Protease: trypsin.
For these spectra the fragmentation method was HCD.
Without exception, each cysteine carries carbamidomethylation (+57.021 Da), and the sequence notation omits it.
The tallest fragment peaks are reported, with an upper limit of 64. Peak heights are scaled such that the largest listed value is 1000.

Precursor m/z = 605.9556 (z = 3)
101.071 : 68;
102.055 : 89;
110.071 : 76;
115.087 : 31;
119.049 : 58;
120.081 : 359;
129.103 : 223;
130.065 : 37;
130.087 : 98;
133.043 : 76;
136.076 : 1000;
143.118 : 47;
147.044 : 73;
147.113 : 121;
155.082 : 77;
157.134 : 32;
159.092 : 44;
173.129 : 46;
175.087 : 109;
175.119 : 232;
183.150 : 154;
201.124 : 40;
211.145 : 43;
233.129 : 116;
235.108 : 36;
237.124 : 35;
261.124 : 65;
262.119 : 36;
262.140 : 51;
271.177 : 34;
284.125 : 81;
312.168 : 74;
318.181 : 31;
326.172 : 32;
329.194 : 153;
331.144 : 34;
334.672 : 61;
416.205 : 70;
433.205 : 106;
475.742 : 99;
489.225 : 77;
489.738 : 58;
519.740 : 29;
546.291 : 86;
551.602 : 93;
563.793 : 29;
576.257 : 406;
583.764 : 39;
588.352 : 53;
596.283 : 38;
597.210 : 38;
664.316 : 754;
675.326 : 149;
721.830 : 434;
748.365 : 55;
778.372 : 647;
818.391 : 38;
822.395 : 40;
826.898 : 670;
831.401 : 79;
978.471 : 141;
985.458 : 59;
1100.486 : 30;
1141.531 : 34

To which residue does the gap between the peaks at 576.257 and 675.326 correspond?
Gap of 99.069 observed, consistent with residue mass 99.068 for valine (V).

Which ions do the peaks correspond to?
120.081 -> imm F | 133.043 -> imm C(cam) | 136.076 -> imm Y | 155.082 -> internal PG | 175.119 -> y1 | 183.150 -> internal PL-CO | 211.145 -> internal PL | 233.129 -> a2 | 261.124 -> b2 | 312.168 -> y3-NH3 | 326.172 -> internal PLD | 329.194 -> y3 | 416.205 -> b7²⁺ | 551.602 -> y14³⁺ | 576.257 -> y5 | 664.316 -> b11²⁺ | 675.326 -> y6 | 721.830 -> y12²⁺ | 778.372 -> y13²⁺ | 818.391 -> y14-NH3²⁺ | 822.395 -> y7 | 826.898 -> y14²⁺ | 831.401 -> b7 | 985.458 -> y8 | 1100.486 -> y9 | 1141.531 -> b9

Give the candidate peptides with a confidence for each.
YPLDARDYFVSCPGR 0.99